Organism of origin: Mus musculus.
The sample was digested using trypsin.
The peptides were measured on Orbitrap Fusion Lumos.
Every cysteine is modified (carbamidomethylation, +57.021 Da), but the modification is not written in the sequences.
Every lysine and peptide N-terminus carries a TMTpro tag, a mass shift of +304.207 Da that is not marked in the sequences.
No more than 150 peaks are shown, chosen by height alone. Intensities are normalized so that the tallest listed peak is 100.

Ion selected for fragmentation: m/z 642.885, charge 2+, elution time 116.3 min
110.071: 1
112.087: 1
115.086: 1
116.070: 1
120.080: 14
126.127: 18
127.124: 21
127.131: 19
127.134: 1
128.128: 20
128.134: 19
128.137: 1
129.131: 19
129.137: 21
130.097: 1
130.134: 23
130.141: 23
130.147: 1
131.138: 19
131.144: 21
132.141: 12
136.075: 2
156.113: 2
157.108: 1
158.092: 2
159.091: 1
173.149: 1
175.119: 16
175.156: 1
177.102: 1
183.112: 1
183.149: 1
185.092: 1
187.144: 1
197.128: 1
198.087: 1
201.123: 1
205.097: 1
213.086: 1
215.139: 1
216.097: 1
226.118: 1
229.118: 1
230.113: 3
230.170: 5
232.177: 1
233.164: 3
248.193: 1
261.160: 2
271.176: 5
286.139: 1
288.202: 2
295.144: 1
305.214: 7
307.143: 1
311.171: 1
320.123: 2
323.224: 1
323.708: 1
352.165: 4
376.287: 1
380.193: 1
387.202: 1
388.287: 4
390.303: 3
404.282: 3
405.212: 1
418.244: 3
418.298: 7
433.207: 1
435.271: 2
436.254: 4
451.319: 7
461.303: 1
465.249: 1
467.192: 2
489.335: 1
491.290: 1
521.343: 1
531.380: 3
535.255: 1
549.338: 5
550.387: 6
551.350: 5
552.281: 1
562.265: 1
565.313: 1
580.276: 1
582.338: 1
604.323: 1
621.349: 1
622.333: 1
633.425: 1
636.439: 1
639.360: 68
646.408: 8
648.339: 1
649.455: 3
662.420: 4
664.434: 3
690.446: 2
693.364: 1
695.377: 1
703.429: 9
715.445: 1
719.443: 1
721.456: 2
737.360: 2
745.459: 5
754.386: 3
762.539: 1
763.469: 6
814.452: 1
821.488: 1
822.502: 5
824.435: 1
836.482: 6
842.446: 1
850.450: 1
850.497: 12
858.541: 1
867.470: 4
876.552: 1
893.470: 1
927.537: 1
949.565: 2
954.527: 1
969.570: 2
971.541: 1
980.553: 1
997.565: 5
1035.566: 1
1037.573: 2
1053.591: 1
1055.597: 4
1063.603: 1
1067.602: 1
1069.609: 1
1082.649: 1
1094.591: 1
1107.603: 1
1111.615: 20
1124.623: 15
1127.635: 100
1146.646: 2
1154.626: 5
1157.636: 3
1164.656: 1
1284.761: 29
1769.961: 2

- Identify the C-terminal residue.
  Arginine (R).

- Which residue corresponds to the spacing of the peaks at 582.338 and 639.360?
  Between the peaks lies a gap of 57.022, matching glycine (G), for which the residue mass is 57.021.

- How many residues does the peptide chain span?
  Residue count: 8.

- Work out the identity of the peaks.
  639.360,y5
1284.761,prec
130.134,reporter ion
130.141,reporter ion
129.137,reporter ion
127.124,reporter ion
131.144,reporter ion
128.128,reporter ion
129.131,reporter ion
128.134,reporter ion
131.138,reporter ion
127.131,reporter ion
126.127,reporter ion
175.119,y1
120.080,imm. F
850.497,b5
132.141,reporter ion
703.429,b4
646.408,b3
305.214,intact tag
418.298,b1
997.565,b6
271.176,y2-NH3
822.502,a5
867.470,y7
352.165,internal-GFF
418.244,y3-NH3
390.303,a1
531.380,b2
754.386,y6
158.092,y1-NH3
969.570,a6
288.202,y2
737.360,y6-NH3
435.271,y3
320.123,internal-DGF
467.192,internal-DGFF
622.333,y5-NH3
433.207,internal-LDGF
286.139,internal-LDG
582.338,y4
112.087,imm. R-NH3
850.450,y7-NH3
465.249,internal-GFFI
157.108,y1-H2O
565.313,y4-NH3
127.134,reporter ion
130.147,reporter ion
128.137,reporter ion

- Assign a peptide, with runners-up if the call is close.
    LLDGFFIR (firm, 99%)

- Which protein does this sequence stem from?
  E3 ubiquitin-protein ligase NEDD4 (Nedd4, P46935), residues 638 to 645; number of other genes with the same peptide: 1.

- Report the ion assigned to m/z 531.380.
  For m/z 531.380, the assignment is b2: the first 2 residues (LL), charge 1+.